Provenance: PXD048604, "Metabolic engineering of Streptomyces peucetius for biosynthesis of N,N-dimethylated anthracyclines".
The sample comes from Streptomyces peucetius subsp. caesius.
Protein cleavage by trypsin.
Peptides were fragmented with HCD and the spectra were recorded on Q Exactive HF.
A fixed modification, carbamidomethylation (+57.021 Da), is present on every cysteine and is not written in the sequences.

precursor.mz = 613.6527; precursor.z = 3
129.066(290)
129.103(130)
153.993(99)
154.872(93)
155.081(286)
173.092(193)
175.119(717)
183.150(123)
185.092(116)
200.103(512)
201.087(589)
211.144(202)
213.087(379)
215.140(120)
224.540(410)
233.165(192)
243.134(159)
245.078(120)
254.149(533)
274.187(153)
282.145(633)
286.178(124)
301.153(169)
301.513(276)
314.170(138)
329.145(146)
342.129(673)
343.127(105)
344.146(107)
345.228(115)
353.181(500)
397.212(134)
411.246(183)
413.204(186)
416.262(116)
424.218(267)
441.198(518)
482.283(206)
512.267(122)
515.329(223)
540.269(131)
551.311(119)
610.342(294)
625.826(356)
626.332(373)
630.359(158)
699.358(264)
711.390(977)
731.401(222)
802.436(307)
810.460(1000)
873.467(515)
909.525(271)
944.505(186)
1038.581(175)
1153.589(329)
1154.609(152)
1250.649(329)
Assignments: 810.460 (y7), 711.390 (y6), 175.119 (y1), 342.129 (internal PDE), 441.198 (internal PDEV), 200.103 (b3), 626.332 (y11++ iso1), 625.826 (y11++), 1153.589 (y10), 1250.649 (y11), 610.342 (y5), 129.066 (b2), 909.525 (y8), 424.218 (b5-H2O), 699.358 (y12++), 482.283 (y4), 411.246 (y3), 274.187 (y2), 329.145 (b4), 314.170 (internal AEL), 540.269 (internal PDEVV), 344.146 (internal DEV)
Potential peptides:
  GAAELFPDEVVTQAHVR (0.99)
PTMs: none; Theoretical neutral mass: 1837.9323 Da; Precursor mass error: +2.2 ppm; Explained intensity: 50%; Organism: Streptomyces peucetius; Residues whose order the peaks leave open: G1-A2, D8-E9